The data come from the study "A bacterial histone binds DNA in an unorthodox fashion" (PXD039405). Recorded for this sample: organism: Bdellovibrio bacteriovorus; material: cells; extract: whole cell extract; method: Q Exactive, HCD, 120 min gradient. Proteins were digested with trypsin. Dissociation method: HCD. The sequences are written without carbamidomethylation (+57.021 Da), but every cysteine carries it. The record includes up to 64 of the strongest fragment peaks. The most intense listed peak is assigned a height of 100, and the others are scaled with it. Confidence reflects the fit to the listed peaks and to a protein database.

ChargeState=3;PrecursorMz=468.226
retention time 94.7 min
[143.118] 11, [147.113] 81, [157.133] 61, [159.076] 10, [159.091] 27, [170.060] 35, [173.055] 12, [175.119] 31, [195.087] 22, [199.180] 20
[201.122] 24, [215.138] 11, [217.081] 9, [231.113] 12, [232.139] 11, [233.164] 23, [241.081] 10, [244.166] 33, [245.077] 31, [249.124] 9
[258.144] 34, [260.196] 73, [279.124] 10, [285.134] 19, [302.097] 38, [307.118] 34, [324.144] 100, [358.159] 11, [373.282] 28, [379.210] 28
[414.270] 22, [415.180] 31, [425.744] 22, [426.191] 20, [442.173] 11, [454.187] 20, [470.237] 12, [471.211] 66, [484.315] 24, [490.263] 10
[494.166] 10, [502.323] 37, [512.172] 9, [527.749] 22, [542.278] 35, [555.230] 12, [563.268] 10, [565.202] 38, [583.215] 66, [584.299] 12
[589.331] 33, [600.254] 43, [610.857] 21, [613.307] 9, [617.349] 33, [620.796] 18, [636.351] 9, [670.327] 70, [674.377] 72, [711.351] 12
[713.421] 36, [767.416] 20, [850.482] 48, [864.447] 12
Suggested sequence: WHFEEGDEILK
Posterior probability: 0.99
Modified residues: none | Calculated mass: 1401.6565 Da | Intensity explained: 38% | Bond coverage: 9 of 10
Peaks accounted for: 147.113: y1, 159.091: W immonium, 260.196: y2, 302.097: int. EGD, 324.144: b2, 358.159: int. DEI, 373.282: y3, 415.180: int. GDEI, 442.173: b7-18^2, 471.211: b3, 484.315: y4-18, 502.323: y4, 600.254: b4, 617.349: y5, 674.377: y6
Probable second peptide in the scan: HGDDSAFGAYFGR, 3+, precursor 467.21. Ions: 175.119: y1, 195.087: b2, 232.139: y2, 379.210: y3, 512.172: b5, 613.307: y5, 670.327: y6